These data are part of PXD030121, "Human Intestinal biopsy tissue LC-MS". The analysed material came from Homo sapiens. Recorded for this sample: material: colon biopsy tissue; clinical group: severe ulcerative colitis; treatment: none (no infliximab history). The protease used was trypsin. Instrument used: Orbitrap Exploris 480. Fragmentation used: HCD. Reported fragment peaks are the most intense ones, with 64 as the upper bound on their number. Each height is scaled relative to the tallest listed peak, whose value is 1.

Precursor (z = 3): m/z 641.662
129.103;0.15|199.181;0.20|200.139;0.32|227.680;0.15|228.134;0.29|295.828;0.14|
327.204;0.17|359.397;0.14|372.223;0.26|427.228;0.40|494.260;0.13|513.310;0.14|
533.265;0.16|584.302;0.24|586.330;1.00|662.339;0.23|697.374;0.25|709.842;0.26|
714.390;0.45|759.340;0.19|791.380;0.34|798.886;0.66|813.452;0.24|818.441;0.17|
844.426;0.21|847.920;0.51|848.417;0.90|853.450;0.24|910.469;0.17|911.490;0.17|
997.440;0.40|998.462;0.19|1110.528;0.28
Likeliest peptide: NLVTGDHIPTPQDLPQR + a sodium ion in place of a proton (+21.982 Da) (site open) (40%)
What each peak is:
513.310	y4
853.450	y7 +PQD
427.228	y7^2+
798.886	y14^2+
848.417	y15^2+ +V
228.134	b2 +NL
327.204	b3 +V
759.340	b7
584.302	b11^2+
200.139	a2